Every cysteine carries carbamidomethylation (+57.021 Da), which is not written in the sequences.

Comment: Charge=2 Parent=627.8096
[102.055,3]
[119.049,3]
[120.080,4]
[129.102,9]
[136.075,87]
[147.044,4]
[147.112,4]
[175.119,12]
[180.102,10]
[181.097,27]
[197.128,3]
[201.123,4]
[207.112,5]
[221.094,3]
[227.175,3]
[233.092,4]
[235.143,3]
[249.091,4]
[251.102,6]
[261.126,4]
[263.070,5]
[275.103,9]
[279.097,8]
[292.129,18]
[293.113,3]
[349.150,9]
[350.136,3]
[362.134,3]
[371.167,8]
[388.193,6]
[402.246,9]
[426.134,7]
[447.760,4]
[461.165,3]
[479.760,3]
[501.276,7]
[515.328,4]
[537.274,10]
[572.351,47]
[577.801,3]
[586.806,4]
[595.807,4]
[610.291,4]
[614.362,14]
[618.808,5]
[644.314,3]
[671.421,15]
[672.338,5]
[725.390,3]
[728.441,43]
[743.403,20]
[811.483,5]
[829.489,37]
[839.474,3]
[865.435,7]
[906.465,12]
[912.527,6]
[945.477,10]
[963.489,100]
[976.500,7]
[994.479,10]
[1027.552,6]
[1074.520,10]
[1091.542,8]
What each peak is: y1 +R at 175.119; y3 +NL at 402.246; y4 +I at 515.328; y5 +G at 572.351; y6 +V at 671.421; y7 +G at 728.441; y8 +T at 829.489; y10 +DM(ox) at 1091.542; b2 +YD at 279.097; b3 +M(ox) at 426.134; y8-H2O at 811.483; y9-CH4SO at 912.527; y9-H2O²⁺ at 479.760; y10-CH4SO at 1027.552; y10-NH3 at 1074.520; y10-H2O²⁺ at 537.274; b3-CH4SO at 362.134; a2 at 251.102; precursor-CH4SO²⁺ at 595.807; precursor-H2O²⁺ at 618.808; internal M(ox)T-CO at 221.094; internal M(ox)T at 249.091; internal DM(ox) at 263.070; immonium Y at 136.075
Match: YDM(ox)TGVGINLR
Confidence in the match: 0.99
Modifications: oxidation on M3
Chemical formula: C53H87N15O18S
Mass error: -2.2 ppm
Matched intensity: 49%

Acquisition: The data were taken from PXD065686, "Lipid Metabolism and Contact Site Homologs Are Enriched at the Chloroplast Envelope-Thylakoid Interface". Species of origin: Lathyrus oleraceus. Experimental condition: material: chloroplast membrane fraction; extract: sucrose gradient membrane fraction, in-gel tryptic digest. The protease used was trypsin. Spectrometer: Orbitrap Eclipse.